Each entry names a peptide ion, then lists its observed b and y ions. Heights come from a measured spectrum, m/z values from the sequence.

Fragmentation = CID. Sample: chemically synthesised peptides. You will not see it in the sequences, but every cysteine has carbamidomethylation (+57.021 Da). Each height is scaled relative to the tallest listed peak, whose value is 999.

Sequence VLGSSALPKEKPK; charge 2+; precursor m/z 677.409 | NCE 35
pk 213.160 73 b2;
pk 244.166 220 y2;
pk 270.181 29 b3;
pk 357.213 59 b4;
pk 363.729 15 y6++;
pk 372.261 132 y3;
pk 427.261 29 b9++;
pk 455.790 29 y8++;
pk 491.782 29 b10++;
pk 499.306 103 y9++;
pk 501.303 73 y4;
pk 515.282 118 b6;
pk 542.822 88 y10++;
pk 555.830 44 b11++;
pk 571.332 691 y11++;
pk 604.356 88 b12++;
pk 628.366 367 b7;
pk 629.398 191 y5;
pk 726.451 999 y6;
pk 839.535 353 y7;
pk 853.514 44 b9;
pk 910.572 176 y8;
pk 982.557 132 b10;
pk 997.604 162 y9;
pk 1084.636 29 y10;
pk 1110.652 485 b11;
pk 1141.658 294 y11

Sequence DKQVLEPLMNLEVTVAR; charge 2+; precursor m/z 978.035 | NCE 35
pk 372.188 30 b3;
pk 446.272 30 y4;
pk 471.256 50 b4;
pk 545.341 40 y5;
pk 584.340 80 b5;
pk 621.847 10 y11++;
pk 674.383 30 y6;
pk 686.369 10 y12++;
pk 713.383 220 b6;
pk 787.467 40 y7;
pk 792.445 10 y14++;
pk 810.436 10 b7;
pk 856.474 30 y15++;
pk 901.510 90 y8;
pk 920.522 240 y16++;
pk 923.520 30 b8;
pk 1032.551 70 y9;
pk 1054.560 30 b9;
pk 1145.635 30 y10;
pk 1242.688 999 y11;
pk 1281.687 10 b11;
pk 1371.730 290 y12;
pk 1410.730 20 b12;
pk 1484.814 180 y13;
pk 1509.798 20 b13;
pk 1583.883 60 y14

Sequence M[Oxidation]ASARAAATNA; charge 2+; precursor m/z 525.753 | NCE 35
pk 204.098 80 y2;
pk 219.080 23 b2;
pk 305.146 115 y3;
pk 306.112 23 b3;
pk 338.166 11 b7++;
pk 373.684 69 b8++;
pk 376.183 149 y4;
pk 377.149 57 b4;
pk 416.717 34 y9++;
pk 424.208 92 b9++;
pk 447.220 92 y5;
pk 452.236 57 y10++;
pk 481.230 999 b10++;
pk 518.257 80 y6;
pk 533.250 23 b5;
pk 604.287 92 b6;
pk 675.324 287 b7;
pk 745.395 23 y8;
pk 746.361 276 b8;
pk 832.427 34 y9;
pk 847.409 333 b9

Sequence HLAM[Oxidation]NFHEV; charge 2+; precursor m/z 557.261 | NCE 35
pk 251.150 320 b2;
pk 322.187 30 b3;
pk 323.153 20 y5++;
pk 384.188 70 y3;
pk 434.200 370 b7++;
pk 469.223 30 b4;
pk 488.731 40 y8++;
pk 498.721 999 b8++;
pk 531.256 20 y4;
pk 583.266 30 b5;
pk 645.299 20 y5;
pk 730.334 120 b6;
pk 792.334 50 y6;
pk 863.372 440 y7;
pk 867.393 90 b7;
pk 976.456 90 y8

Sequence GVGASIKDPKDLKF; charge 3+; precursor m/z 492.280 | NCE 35
pk 166.086 20 y1;
pk 374.224 999 y6++;
pk 407.265 40 y3;
pk 522.292 20 y4;
pk 534.788 50 b11++;
pk 595.843 20 y10++;
pk 631.361 20 y11++;
pk 655.377 50 b13++;
pk 659.872 120 y12++;
pk 728.394 390 b8

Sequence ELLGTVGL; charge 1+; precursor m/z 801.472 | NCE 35
pk 288.192 22 y3;
pk 389.239 44 y4;
pk 446.261 178 y5;
pk 514.287 244 b5;
pk 559.345 400 y6;
pk 613.356 999 b6;
pk 670.377 311 b7

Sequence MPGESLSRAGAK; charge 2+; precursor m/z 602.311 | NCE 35
pk 229.101 20 b2;
pk 275.171 20 y3;
pk 286.122 20 b3;
pk 346.208 30 y4;
pk 395.233 20 y8++;
pk 415.165 80 b4;
pk 488.265 120 y10++;
pk 493.740 20 b10++;
pk 502.197 50 b5;
pk 529.258 50 b11++;
pk 536.791 999 y11++;
pk 589.342 100 y6;
pk 615.281 10 b6;
pk 702.313 80 b7;
pk 789.458 250 y8;
pk 858.414 40 b8;
pk 918.500 40 y9;
pk 929.451 20 b9;
pk 975.522 160 y10;
pk 986.472 20 b10;
pk 1057.510 80 b11;
pk 1072.575 70 y11

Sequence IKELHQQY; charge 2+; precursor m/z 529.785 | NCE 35
pk 182.081 80 y1;
pk 242.186 160 b2;
pk 310.140 70 y2;
pk 371.229 140 b3;
pk 375.219 50 b6++;
pk 438.198 120 y3;
pk 439.248 999 b7++;
pk 473.243 430 y7++;
pk 484.313 150 b4;
pk 575.257 380 y4;
pk 621.372 460 b5;
pk 688.341 130 y5;
pk 749.430 220 b6;
pk 817.384 719 y6;
pk 877.489 70 b7;
pk 945.479 60 y7

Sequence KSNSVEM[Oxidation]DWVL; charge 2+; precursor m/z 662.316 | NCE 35
pk 231.170 40 y2;
pk 417.250 20 y3;
pk 516.278 130 b5;
pk 532.277 40 y4;
pk 547.235 220 b9++;
pk 596.769 999 b10++;
pk 645.320 70 b6;
pk 679.312 10 y5;
pk 792.356 30 b7;
pk 808.355 50 y6;
pk 907.423 40 y7;
pk 1093.462 240 b9;
pk 1192.530 40 b10

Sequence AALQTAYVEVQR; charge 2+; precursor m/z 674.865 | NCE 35
pk 256.166 70 b3;
pk 303.178 100 y2;
pk 384.224 100 b4;
pk 402.246 210 y3;
pk 485.272 130 b5;
pk 531.289 649 y4;
pk 547.285 180 y9++;
pk 556.309 410 b6;
pk 603.828 310 y10++;
pk 630.357 470 y5;
pk 639.346 40 y11++;
pk 719.372 180 b7;
pk 793.420 999 y6;
pk 818.441 330 b8;
pk 864.457 490 y7;
pk 947.483 230 b9;
pk 965.505 609 y8;
pk 1046.552 130 b10;
pk 1093.564 100 y9;
pk 1174.610 110 b11;
pk 1206.648 20 y10

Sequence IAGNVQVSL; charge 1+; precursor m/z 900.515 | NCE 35
pk 356.193 33 b4;
pk 446.261 166 y4;
pk 455.261 100 b5;
pk 545.329 50 y5;
pk 583.320 216 b6;
pk 682.388 999 b7;
pk 716.394 133 y7;
pk 769.420 316 b8;
pk 787.431 100 y8

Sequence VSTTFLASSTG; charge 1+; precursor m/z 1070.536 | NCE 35
pk 422.188 83 y5;
pk 535.272 291 y6;
pk 536.271 125 b5;
pk 649.356 500 b6;
pk 682.341 291 y7;
pk 720.393 999 b7;
pk 783.388 125 y8;
pk 807.425 874 b8;
pk 884.436 125 y9;
pk 894.457 500 b9;
pk 995.504 958 b10